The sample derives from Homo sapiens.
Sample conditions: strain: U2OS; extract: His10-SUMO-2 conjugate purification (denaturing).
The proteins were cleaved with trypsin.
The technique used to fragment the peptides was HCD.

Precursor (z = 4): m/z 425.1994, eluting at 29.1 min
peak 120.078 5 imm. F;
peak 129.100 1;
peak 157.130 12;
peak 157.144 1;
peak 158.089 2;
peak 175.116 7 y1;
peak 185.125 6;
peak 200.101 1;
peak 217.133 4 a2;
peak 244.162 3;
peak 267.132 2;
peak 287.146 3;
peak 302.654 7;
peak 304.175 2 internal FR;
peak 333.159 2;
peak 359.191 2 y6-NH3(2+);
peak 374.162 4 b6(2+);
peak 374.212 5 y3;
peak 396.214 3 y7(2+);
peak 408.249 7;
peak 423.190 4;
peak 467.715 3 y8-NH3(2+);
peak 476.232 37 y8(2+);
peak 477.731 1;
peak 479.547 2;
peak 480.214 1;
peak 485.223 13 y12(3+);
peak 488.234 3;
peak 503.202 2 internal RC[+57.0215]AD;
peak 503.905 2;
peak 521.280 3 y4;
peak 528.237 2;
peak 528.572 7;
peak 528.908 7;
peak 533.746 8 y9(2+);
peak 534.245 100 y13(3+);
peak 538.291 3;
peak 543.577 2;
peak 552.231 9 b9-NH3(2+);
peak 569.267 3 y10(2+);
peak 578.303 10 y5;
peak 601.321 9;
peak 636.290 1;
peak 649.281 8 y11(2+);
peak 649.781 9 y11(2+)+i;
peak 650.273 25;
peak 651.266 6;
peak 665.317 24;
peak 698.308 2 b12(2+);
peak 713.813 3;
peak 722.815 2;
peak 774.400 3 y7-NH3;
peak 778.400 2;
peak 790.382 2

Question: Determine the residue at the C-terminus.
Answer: It is arginine (R).

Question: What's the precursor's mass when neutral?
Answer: It is 1696.768 Da, since (m/z − 1.00728) × 4 gives that value.

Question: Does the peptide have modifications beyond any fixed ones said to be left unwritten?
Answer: Yes. Present: carbamidomethylation on C4 and carbamidomethylation on C7.

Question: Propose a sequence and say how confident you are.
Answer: PFRC[+57.0215]ADC[+57.0215]GRGFAQR, probability 99%

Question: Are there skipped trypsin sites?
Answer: 2, C-terminal to R3 and R9.

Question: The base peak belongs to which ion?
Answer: The peak at m/z 534.245 belongs to y13(3+), i.e. the last 13 residues (FRCADCGRGFAQR), charge 3+.

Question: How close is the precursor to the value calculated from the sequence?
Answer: By calculation the m/z is 425.1991, which means an error of +0.6 ppm.